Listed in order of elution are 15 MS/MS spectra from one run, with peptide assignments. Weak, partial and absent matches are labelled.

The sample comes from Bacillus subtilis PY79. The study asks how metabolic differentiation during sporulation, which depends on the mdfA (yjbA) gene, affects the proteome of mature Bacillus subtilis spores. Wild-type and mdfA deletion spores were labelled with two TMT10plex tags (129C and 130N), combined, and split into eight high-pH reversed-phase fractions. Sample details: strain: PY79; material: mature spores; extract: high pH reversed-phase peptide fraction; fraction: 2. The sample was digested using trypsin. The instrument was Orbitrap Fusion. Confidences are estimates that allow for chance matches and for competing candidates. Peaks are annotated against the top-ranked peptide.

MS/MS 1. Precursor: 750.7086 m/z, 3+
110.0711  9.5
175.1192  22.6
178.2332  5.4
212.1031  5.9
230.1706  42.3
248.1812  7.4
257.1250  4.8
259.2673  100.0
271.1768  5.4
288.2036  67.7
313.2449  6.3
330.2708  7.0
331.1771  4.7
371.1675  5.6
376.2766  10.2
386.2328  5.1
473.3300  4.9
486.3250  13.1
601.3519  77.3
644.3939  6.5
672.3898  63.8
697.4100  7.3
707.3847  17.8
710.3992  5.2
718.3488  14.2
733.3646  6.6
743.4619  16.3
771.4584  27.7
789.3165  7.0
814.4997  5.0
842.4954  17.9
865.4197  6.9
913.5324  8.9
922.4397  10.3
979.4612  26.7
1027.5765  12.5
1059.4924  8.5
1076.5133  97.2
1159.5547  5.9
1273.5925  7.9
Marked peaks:
y1	175.1192
internal PGG	212.1031
intact tag	230.1706
internal AAN	257.1250
y2-NH3	271.1768
y2	288.2036
a1	330.2708
b5++	386.2328
b2	486.3250
b3	601.3519
a4	644.3939
b4	672.3898
y6	718.3488
a5	743.4619
b5	771.4584
a6	814.4997
b6	842.4954
y7	865.4197
b7	913.5324
y8	922.4397
y9	979.4612
b8	1027.5765
y10-NH3	1059.4924
y10	1076.5133
y11-CH4SO	1159.5547
y12-CH4SO	1273.5925
First choice: K(tmt)QDAVAANM(ox)PGGFSNNDIR [98%]
Modified residues: a TMT 6/10/11-plex tag on K1 and oxidation on M9
Calculated monoisotopic mass: 2249.1062 Da

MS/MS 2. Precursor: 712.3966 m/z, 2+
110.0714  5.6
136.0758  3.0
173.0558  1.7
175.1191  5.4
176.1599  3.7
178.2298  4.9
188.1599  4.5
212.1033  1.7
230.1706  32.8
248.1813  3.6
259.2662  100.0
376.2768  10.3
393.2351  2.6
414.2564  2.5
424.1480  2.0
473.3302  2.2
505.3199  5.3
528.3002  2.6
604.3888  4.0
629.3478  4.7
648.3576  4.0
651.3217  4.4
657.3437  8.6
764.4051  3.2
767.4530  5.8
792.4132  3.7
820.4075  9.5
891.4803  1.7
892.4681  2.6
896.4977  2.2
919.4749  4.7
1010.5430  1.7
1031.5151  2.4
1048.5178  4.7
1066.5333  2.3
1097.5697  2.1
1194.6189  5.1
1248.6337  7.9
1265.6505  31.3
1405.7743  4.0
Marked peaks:
imm Y	136.0758
intact tag	230.1706
y1	376.2768
b2	414.2564
y2	505.3199
b3	528.3002
y3	604.3888
a4	629.3478
b4	657.3437
y4	767.4530
a5	792.4132
b5	820.4075
a6	891.4803
y5	896.4977
b6	919.4749
y6	1010.5430
b7	1048.5178
y7	1097.5697
First choice: (tmt)-PSNEYVEK(tmt) [99%]
Modified residues: a TMT 6/10/11-plex tag on the N-terminus and a TMT 6/10/11-plex tag on K8
Calculated monoisotopic mass: 1422.7760 Da

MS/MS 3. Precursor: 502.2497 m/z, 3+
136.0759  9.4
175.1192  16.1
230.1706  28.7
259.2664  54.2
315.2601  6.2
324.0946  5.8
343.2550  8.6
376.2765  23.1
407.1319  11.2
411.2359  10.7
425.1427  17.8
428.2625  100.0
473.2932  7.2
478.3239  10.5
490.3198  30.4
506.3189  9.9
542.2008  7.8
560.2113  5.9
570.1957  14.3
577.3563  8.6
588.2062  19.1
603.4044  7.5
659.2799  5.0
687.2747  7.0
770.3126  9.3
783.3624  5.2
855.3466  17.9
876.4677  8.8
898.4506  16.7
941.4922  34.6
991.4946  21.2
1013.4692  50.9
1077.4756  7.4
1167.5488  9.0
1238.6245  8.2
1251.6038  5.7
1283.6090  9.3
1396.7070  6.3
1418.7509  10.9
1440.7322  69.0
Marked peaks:
imm Y	136.0759
y1	175.1192
intact tag	230.1706
a1	315.2601
b1	343.2550
y4-NH3	411.2359
y4	428.2625
a2	478.3239
b2	506.3189
b3	577.3563
b6-CH4SO	898.4506
b7	1077.4756
b9-CH4SO	1167.5488
First choice: (tmt)-LYAM(ox)TDDPGVR + a sodium ion in place of a proton (+21.982 Da) (site open) [90%]

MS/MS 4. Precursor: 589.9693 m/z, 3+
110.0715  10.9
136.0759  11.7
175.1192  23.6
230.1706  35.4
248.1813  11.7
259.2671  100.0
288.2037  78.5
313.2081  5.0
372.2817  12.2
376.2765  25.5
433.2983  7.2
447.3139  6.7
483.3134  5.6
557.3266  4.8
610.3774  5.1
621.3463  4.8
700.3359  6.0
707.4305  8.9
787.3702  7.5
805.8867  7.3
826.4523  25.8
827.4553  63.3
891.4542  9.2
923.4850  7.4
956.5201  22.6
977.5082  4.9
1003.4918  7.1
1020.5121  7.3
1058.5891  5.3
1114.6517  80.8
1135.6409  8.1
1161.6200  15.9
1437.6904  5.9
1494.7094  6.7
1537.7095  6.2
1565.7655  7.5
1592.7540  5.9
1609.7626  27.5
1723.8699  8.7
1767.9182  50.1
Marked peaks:
y1	175.1192
intact tag	230.1706
a2	372.2817
b3-H2O	483.3134
b11	1437.6904
b12	1494.7094
First choice: (tmt)-IGTAVQEC(cam)TPEGVR plus a sodium ion in place of a proton (+21.982 Da), site not determined [25%]; else (tmt)-TSC(cam)RLSGGLGAGSC(cam)R [15%]
The evidence is split between these peptides.

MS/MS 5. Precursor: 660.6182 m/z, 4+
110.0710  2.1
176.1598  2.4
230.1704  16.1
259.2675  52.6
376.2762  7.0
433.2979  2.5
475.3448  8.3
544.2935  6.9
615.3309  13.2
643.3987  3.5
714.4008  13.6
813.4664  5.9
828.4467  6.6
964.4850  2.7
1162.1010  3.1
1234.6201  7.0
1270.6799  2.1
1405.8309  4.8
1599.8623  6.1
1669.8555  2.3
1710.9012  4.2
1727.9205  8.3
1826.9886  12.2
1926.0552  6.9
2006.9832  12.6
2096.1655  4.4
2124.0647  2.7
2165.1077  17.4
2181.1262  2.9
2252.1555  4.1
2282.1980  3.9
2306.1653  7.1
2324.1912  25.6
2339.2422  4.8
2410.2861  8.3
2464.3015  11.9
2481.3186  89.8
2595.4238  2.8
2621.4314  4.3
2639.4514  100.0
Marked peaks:
intact tag	230.1704
y1	376.2762
y2	475.3448
b4	544.2935
b5	615.3309
b6	714.4008
b7	813.4664
b11	1234.6201
y8	1405.8309
y10	1599.8623
y11-NH3	1710.9012
y11	1727.9205
y12	1826.9886
y13	1926.0552
y15	2096.1655
b17	2165.1077
y18	2339.2422
precursor	2639.4514
First choice: (tmt)-AGGEAVVVQGDVTK(tmt)EEDVK(tmt) with a sodium ion in place of a proton (+21.982 Da) (unlocalised) [90%]

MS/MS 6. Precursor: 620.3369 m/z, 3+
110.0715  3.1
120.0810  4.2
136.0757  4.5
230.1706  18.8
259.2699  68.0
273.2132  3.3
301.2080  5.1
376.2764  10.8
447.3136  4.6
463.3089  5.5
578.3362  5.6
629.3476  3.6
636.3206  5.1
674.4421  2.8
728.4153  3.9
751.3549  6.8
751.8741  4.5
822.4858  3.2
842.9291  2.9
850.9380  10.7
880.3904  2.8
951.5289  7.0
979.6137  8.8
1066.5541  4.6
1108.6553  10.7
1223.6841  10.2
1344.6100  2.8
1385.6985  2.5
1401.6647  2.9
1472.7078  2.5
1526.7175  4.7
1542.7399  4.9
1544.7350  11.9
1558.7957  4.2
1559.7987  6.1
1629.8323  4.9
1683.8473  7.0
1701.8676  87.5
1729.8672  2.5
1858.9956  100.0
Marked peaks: none made
First choice: none found

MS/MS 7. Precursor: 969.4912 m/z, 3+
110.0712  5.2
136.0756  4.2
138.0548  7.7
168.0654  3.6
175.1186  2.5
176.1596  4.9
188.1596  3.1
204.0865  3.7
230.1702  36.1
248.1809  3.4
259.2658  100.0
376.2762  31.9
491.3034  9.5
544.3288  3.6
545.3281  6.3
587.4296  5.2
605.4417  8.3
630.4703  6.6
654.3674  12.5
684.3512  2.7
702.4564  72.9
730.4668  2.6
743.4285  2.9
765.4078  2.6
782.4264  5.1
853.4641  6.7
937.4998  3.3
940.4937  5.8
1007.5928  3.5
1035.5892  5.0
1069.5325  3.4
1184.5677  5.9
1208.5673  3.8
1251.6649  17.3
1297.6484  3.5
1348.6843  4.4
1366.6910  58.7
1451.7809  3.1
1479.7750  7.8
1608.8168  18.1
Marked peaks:
imm Y	136.0756
intact tag	230.1702
y1	376.2762
y2	491.3034
b1	587.4296
y3	654.3674
b2	702.4564
y4	782.4264
y5	853.4641
y6	940.4937
a5	1007.5928
b5	1035.5892
y7	1069.5325
y8	1184.5677
b7	1251.6649
y9	1297.6484
b8-H2O	1348.6843
b8	1366.6910
a9	1451.7809
b9	1479.7750
b10	1608.8168
First choice: (tmt)-K(tmt)N(deam)GFETDDLEIDESAQYDK(tmt) via the M+1 peak [90%]
Modified residues: a TMT 6/10/11-plex tag on the N-terminus, a TMT 6/10/11-plex tag on K1, deamidation on N2 and a TMT 6/10/11-plex tag on K19
Calculated monoisotopic mass: 2904.4485 Da

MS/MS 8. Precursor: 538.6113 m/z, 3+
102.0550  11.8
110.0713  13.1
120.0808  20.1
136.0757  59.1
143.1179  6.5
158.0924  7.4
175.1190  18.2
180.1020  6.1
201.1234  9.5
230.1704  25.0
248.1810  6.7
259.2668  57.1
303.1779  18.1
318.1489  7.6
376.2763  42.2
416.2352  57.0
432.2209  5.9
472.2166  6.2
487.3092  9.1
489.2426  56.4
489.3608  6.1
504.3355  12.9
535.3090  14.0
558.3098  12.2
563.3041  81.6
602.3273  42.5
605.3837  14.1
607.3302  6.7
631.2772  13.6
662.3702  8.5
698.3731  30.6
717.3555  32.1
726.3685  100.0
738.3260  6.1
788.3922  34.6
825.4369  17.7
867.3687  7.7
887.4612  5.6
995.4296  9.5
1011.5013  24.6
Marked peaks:
imm E	102.0550
imm F	120.0808
imm Y	136.0757
y1-NH3	158.0924
y1	175.1190
intact tag	230.1704
y3	303.1779
b2	416.2352
y4	432.2209
y5-NH3	472.2166
y5	489.2426
a3	535.3090
b3	563.3041
y6	602.3273
a4	698.3731
y7	717.3555
b4	726.3685
y8	788.3922
b5	825.4369
y9	887.4612
b7	1011.5013
First choice: (tmt)-ADFYVADIGEGAR via the M+1 peak [99%]
Modified residues: a TMT 6/10/11-plex tag on the N-terminus
Calculated monoisotopic mass: 1611.8096 Da

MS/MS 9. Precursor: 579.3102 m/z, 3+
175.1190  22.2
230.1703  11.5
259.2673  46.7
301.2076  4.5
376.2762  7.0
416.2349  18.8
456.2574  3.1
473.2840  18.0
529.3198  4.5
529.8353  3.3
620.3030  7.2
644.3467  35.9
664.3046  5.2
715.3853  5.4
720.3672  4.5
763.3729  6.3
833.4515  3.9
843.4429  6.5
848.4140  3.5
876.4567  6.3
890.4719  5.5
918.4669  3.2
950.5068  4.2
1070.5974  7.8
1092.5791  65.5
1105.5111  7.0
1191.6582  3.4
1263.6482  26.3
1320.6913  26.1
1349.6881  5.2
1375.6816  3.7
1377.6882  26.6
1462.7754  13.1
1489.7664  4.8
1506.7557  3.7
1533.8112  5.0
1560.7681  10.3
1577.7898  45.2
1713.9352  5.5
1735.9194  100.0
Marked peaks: none made
First choice: no reliable match

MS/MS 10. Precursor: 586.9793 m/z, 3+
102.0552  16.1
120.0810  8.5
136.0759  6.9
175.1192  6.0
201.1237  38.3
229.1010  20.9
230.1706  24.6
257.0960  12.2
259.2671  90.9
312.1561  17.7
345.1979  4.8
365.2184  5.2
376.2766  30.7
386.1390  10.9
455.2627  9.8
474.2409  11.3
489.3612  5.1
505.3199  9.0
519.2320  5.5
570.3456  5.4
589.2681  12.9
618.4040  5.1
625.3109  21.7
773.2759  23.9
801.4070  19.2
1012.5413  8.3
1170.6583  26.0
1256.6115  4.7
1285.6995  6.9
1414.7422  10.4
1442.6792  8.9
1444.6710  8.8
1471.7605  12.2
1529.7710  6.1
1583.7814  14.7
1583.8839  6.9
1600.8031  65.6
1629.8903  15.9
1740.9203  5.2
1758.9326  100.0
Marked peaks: none made
First choice: none found

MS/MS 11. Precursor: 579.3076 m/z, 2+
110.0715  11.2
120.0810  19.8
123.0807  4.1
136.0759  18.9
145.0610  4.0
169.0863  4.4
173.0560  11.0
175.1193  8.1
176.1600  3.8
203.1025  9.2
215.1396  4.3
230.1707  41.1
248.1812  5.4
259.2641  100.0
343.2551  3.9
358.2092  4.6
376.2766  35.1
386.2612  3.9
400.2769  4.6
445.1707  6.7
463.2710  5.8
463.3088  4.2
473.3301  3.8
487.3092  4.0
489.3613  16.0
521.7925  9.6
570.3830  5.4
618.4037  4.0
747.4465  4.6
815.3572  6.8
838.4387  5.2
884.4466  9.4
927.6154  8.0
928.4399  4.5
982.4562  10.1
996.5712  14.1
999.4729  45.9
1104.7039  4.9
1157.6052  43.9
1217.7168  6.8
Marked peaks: none made
First choice: no reliable match

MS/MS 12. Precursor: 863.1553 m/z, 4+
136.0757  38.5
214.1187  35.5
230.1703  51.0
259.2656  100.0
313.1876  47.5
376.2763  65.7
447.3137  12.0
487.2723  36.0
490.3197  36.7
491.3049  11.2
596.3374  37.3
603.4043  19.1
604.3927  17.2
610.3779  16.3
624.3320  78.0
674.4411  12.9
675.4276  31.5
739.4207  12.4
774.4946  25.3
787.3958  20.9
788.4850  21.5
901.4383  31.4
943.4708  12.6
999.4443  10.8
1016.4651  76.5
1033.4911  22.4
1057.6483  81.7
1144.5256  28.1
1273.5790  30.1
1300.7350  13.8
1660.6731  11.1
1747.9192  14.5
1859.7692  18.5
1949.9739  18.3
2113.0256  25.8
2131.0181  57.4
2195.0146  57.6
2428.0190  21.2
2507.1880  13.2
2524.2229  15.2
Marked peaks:
imm Y	136.0757
internal VN	214.1187
intact tag	230.1703
y1	376.2763
b2	487.2723
y2	490.3197
a3	596.3374
y3	603.4043
b3	624.3320
y4	674.4411
b4	787.3958
y5	788.4850
b5	901.4383
b6-NH3	999.4443
b6	1016.4651
b7	1144.5256
b8	1273.5790
b11	1660.6731
b13	1859.7692
y16-CH4SO	1949.9739
b18-CH4SO	2428.0190
First choice: (tmt)-QEHYNDQEYSDAQM(ox)QLEDAVNALNK(tmt), carrying a sodium ion in place of a proton (+21.982 Da) at an undetermined site [90%]

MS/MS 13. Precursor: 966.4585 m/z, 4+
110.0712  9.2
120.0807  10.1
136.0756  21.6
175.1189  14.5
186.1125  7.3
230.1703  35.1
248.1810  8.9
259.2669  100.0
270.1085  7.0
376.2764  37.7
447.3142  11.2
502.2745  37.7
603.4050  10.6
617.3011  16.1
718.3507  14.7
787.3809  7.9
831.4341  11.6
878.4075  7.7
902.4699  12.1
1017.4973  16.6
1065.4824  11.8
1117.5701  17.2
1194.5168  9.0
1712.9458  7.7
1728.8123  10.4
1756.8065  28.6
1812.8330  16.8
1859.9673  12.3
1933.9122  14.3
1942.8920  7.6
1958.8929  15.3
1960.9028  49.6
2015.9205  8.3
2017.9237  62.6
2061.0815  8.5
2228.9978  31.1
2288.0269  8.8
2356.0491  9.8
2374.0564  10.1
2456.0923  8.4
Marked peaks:
imm F	120.0807
imm Y	136.0756
y1	175.1189
intact tag	230.1703
y4	502.2745
y5	617.3011
y6	718.3507
b6	787.3809
y7	831.4341
b13++	878.4075
y8	902.4699
y9	1017.4973
b9	1194.5168
b14	1812.8330
First choice: (tmt)-GGAEENYDELRYEGFGPNGSM(ox)IIVDALTN(deam)NVNR via the M+2 peak [70%]

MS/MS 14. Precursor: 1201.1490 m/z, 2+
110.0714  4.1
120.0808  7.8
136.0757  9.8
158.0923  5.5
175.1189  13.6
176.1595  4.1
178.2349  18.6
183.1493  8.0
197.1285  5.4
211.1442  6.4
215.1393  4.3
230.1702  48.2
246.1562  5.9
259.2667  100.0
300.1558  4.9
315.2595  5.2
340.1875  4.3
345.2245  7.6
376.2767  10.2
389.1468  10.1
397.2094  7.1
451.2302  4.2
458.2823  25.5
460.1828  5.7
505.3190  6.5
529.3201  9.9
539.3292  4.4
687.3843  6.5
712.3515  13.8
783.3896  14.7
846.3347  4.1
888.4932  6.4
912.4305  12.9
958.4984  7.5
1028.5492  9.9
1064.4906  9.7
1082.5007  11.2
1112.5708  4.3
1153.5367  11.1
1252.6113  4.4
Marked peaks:
imm F	120.0808
y1-NH3	158.0923
y1	175.1189
intact tag	230.1702
a1	315.2595
y3	451.2302
b2	458.2823
b3	529.3201
y7	888.4932
b7	1028.5492
First choice: (tmt)-IDALQEELEEIPVIQEFR via the M+1 peak [90%]
Modified residues: a TMT 6/10/11-plex tag on the N-terminus
Calculated monoisotopic mass: 2399.2787 Da

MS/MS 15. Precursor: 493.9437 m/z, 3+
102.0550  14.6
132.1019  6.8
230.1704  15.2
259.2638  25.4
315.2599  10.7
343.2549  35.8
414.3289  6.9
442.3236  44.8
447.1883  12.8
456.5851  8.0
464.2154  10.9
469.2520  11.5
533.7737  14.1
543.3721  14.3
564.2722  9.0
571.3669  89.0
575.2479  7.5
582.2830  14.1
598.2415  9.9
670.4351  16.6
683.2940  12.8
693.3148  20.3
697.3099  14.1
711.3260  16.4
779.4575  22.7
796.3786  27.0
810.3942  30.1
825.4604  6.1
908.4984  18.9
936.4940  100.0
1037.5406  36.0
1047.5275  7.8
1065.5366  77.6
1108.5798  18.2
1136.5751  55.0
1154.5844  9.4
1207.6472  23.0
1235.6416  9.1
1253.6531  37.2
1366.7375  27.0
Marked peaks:
imm E	102.0550
y1	132.1019
intact tag	230.1704
a1	315.2599
b1	343.2549
a2	414.3289
b2	442.3236
a3	543.3721
b3	571.3669
b4	670.4351
y6-H2O	693.3148
y6	711.3260
y7	810.3942
a6	908.4984
b6	936.4940
a7	1037.5406
b7-H2O	1047.5275
b7	1065.5366
a8	1108.5798
b8	1136.5751
a9	1207.6472
b9	1235.6416
First choice: (tmt)-LVEVVEEAVII plus a calcium ion in place of two protons (+37.947 Da), site not determined [90%]